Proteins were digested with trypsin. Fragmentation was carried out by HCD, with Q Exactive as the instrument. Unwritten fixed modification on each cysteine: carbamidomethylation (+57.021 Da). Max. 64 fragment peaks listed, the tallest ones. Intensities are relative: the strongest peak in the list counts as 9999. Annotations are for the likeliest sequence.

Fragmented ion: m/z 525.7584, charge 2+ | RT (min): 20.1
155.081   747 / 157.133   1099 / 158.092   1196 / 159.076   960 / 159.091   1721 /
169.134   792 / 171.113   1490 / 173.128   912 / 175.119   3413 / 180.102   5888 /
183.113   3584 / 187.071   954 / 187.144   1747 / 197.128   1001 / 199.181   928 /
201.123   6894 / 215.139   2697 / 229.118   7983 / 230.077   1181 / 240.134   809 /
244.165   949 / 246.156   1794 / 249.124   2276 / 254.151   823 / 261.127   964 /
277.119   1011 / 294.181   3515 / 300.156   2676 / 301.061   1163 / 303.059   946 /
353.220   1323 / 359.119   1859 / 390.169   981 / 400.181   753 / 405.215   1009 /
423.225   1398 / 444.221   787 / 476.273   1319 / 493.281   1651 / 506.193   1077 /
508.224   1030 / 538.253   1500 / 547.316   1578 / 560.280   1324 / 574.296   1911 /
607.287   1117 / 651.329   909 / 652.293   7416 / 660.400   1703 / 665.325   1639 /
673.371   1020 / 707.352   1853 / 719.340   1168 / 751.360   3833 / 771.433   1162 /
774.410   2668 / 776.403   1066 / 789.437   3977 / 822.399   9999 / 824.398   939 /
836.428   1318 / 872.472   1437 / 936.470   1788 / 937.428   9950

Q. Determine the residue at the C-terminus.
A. Lysine, K.

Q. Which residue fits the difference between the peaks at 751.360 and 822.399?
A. Difference 71.039, in line with alanine (A) (residue mass 71.037).

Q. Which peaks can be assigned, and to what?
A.
  294.181 y_2
  423.225 y_3
  538.253 y_4
  652.293 y_5
  751.360 y_6
  822.399 y_7
  937.428 y_8
  229.118 b_2
  300.156 b_3
  405.215 y_3-H2O
  201.123 a_2
  159.076 internal DA-CO
  171.113 internal AV
  187.071 internal DA
  230.077 internal ND
  249.124 internal EF-CO
  277.119 internal EF
  359.119 internal NDE
  400.181 internal DAVN

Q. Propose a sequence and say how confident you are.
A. LDAVNDEFK (confident)